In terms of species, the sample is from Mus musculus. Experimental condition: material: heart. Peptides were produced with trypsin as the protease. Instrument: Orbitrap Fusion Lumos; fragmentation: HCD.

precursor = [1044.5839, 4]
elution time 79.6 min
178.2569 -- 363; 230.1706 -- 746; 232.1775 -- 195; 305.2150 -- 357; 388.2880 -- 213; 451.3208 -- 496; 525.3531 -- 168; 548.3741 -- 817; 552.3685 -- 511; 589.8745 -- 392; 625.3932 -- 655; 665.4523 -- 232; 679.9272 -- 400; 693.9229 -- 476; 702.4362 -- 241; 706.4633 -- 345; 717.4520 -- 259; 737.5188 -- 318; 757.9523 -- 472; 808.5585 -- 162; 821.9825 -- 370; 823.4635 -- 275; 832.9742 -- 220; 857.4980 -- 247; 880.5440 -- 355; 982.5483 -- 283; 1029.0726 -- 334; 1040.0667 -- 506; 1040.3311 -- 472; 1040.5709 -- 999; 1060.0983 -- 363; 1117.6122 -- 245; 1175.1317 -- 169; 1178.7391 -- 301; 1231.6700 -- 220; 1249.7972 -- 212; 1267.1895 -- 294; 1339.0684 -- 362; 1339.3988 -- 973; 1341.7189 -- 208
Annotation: 451.3208 (y1), 552.3685 (y2), 665.4523 (y3), 880.5440 (y5), 706.4633 (y7 2+), 1060.0983 (y13 2+), 1117.6122 (y14 2+), 1175.1317 (y15 2+), 1231.6700 (y16 2+), 1267.1895 (y17 2+), 737.5188 (b1), 808.5585 (b2), 525.3531 (b4 2+), 1178.7391 (b5), 589.8745 (b5 2+), 625.3932 (b6 2+), 693.9229 (b7 2+), 757.9523 (b8 2+), 821.9825 (b9 2+), 857.4980 (b10 2+), 1029.0726 (b13 2+), 1040.3311 (p-NH3 4+), 305.2150 (cleaved tag)
Putative IDs: {"(tmtpro)-K(tmtpro)ALQEAHQQALDDLQAEEDK(tmtpro)VNTLTK(tmtpro), carrying a sodium ion in place of a proton (+21.982 Da) at an undetermined site": 0.90}
Observed mass: 4174.306 Da